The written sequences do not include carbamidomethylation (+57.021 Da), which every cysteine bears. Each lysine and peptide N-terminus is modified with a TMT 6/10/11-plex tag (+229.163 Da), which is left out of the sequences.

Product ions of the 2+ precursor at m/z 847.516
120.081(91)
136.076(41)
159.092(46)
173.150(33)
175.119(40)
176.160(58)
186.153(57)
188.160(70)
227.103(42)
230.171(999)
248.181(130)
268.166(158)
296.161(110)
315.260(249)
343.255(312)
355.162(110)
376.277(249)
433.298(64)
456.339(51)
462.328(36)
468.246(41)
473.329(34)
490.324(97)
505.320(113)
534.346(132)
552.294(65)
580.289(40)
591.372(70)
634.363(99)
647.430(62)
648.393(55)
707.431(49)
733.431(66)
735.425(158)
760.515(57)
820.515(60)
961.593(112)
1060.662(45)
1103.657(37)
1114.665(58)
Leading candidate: IFTGSLLVEEK
How sure: confident, 99%
Alternative assignments: none
PTMs: only the fixed ones
Cleavages seen: 9 of 10
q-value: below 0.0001
Source protein: MAP kinase-activating death domain protein (Madd, Q80U28)
Residues: 225-235
Measured neutral mass: 1693.017 Da
Annotation:
120.081(91) F immonium
136.076(41) unknown
159.092(46) unknown
173.150(33) unknown
175.119(40) unknown
176.160(58) unknown
186.153(57) unknown
188.160(70) unknown
227.103(42) unknown
230.171(999) tag ion
248.181(130) unknown
268.166(158) unknown
296.161(110) unknown
315.260(249) a1
343.255(312) b1
355.162(110) unknown
376.277(249) y1
433.298(64) unknown
456.339(51) unknown
462.328(36) a2
468.246(41) unknown
473.329(34) unknown
490.324(97) b2
505.320(113) y2
534.346(132) unknown
552.294(65) unknown
580.289(40) unknown
591.372(70) b3
634.363(99) y3
647.430(62) unknown
648.393(55) b4
707.431(49) a5
733.431(66) y4
735.425(158) b5
760.515(57) unknown
820.515(60) unknown
961.593(112) b7
1060.662(45) b8
1103.657(37) y8
1114.665(58) unknown

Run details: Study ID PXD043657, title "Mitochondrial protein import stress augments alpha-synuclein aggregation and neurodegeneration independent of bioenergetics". The specimen is from Mus musculus. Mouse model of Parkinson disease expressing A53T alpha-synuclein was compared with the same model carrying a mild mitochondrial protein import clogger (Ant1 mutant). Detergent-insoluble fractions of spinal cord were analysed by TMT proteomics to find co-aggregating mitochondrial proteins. The sample: material: spinal cord, Triton X-100 insoluble fraction; extract: 0.5% Triton X-100 insoluble fraction. Enzyme used for proteolysis: trypsin. MS used: Orbitrap Fusion Lumos.